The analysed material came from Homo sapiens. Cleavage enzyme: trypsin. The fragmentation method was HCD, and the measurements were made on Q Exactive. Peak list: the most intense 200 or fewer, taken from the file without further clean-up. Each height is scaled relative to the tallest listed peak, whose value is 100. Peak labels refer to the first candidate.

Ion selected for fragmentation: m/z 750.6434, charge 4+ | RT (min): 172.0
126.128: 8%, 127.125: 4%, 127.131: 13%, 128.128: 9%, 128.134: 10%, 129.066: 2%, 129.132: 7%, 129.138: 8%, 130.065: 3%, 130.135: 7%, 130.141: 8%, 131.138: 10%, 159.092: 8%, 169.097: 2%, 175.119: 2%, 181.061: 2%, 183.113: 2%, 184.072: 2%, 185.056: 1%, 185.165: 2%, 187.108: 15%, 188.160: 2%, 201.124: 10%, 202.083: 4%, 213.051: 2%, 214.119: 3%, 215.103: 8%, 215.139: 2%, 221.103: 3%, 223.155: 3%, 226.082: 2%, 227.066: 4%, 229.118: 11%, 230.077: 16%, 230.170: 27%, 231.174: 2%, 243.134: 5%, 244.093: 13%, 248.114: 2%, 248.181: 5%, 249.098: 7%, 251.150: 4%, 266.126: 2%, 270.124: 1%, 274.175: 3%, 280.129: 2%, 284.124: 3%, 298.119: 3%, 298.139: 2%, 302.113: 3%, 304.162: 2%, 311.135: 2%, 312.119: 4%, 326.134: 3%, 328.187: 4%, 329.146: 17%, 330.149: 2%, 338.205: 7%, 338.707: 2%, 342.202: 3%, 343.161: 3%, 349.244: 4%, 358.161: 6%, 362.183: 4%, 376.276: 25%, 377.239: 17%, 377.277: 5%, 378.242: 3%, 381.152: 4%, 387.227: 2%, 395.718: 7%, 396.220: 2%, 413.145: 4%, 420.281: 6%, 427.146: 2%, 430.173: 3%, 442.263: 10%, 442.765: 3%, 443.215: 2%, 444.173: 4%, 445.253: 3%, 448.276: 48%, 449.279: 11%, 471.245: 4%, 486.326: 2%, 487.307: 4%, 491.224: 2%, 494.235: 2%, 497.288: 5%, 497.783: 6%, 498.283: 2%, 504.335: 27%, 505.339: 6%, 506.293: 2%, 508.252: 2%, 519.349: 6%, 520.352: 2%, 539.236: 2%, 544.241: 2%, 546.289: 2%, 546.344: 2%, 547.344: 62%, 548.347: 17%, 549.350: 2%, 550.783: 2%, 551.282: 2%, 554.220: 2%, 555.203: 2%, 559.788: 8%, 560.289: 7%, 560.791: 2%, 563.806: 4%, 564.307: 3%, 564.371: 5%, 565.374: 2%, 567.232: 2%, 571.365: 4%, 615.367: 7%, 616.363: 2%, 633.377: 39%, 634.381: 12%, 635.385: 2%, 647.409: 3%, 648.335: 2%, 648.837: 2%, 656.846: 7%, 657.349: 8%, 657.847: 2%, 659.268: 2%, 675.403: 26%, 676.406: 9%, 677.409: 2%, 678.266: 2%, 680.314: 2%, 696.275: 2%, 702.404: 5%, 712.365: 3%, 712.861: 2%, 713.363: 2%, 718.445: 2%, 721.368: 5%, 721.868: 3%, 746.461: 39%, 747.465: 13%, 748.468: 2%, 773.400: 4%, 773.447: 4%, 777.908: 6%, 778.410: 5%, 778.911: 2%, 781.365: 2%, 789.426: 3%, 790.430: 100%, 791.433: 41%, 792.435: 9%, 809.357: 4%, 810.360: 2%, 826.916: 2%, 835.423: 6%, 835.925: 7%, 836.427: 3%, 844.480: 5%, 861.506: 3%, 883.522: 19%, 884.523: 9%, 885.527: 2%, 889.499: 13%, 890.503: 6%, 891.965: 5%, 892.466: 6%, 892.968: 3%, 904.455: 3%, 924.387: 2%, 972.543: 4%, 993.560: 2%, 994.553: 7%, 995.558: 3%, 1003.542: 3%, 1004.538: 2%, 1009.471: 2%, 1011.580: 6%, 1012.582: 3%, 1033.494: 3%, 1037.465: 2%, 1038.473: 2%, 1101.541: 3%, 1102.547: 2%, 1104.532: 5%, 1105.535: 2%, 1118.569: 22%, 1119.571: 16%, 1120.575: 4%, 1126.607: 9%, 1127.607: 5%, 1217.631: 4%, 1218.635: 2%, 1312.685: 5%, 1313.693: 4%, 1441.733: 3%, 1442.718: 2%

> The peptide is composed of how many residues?
21 amino acid residues.

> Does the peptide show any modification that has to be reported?
Yes: a TMT 6/10/11-plex tag on the N-terminus and a TMT 6/10/11-plex tag on K21.

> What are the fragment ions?
376.276: y1 +K[+229.1629]
504.335: y2 +Q
633.377: y3 +E
746.461: y4 +L
883.522: y5 +H
442.263: y5++
1011.580: y6 +Q
506.293: y6++
1126.607: y7 +D
563.806: y7++
1312.685: y8 +W
656.846: y8++
1441.733: y9 +E
721.368: y9++
777.908: y10++ +L
835.423: y11++ +D
891.965: y12++ +L
377.239: b1 +[+229.1629]-F
448.276: b2 +A
547.344: b3 +V
675.403: b4 +Q
790.430: b5 +D
889.499: b6 +V
1003.542: b7 +N
1118.569: b8 +D
1217.631: b9 +V
486.326: y2-H2O
487.307: y2-NH3
615.367: y3-H2O
993.560: y6-H2O
994.553: y6-NH3
497.288: y6-H2O++
497.783: y6-NH3++
648.335: y8-NH3++
712.365: y9-H2O++
826.916: y11-NH3++
773.400: b5-NH3
1101.541: b8-NH3
349.244: a1
420.281: a2
519.349: a3
647.409: a4
861.506: a6
187.108: int. DV-CO
201.124: int. LD-CO
202.083: int. ND-CO
214.119: int. VN
215.103: int. DV
215.139: int. LE-CO
223.155: int. HL-CO
229.118: int. LD
230.077: int. ND
243.134: int. LE
244.093: int. QD
251.150: int. HL
266.126: int. QH
302.113: int. WD
328.187: int. DVL
329.146: int. DVN
342.202: int. LDL
343.161: int. VQD
358.161: int. DLE
381.152: int. DQH
430.173: int. WDQ
443.215: int. DVLD
444.173: int. DVND
471.245: int. LDLE
494.235: int. DQHL
508.252: int. QHLE
544.241: int. DLEW
567.232: int. WDQH
159.092: imm(W)
230.170: cleaved tag
126.128: reporter ion
127.125: reporter ion
127.131: reporter ion
128.128: reporter ion
128.134: reporter ion
129.132: reporter ion
129.138: reporter ion
130.135: reporter ion
130.141: reporter ion
131.138: reporter ion
231.174: cleaved tag M+1
330.149: int. DVN M+1
377.277: y1 M+1
378.242: b1 M+1
442.765: y5++ M+1
449.279: b2 M+1
498.283: y6-NH3++ M+1
505.339: y2 M+1
520.352: a3 M+1
548.347: b3 M+1
549.350: b3 M+2
564.307: y7++ M+1
634.381: y3 M+1
635.385: y3 M+2
648.837: y8-NH3++ M+1
657.349: y8++ M+1
657.847: y8++ M+2
676.406: b4 M+1
677.409: b4 M+2
712.861: y9-H2O++ M+1
713.363: y9-H2O++ M+2
721.868: y9++ M+1
747.465: y4 M+1
748.468: y4 M+2
778.410: y10++ M+1
778.911: y10++ M+2
791.433: b5 M+1
792.435: b5 M+2
835.925: y11++ M+1
836.427: y11++ M+2
884.523: y5 M+1
885.527: y5 M+2
890.503: b6 M+1
892.466: y12++ M+1
892.968: y12++ M+2
995.558: y6-NH3 M+1
1004.538: b7 M+1
1012.582: y6 M+1
1102.547: b8-NH3 M+1
1119.571: b8 M+1
1120.575: b8 M+2
1127.607: y7 M+1
1218.635: b9 M+1
1313.693: y8 M+1

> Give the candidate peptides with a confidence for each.
[+229.1629]-FAVQDVNDVLDLEWDQHLEQK[+229.1629], probability 99%

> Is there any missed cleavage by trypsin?
No missed cleavages.

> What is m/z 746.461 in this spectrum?
The ion y4 accounts for m/z 746.461: the last 4 residues (LEQK), charge 1+.

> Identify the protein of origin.
Nuclear pore complex protein Nup214 (NUP214, P35658), residues 823 to 843.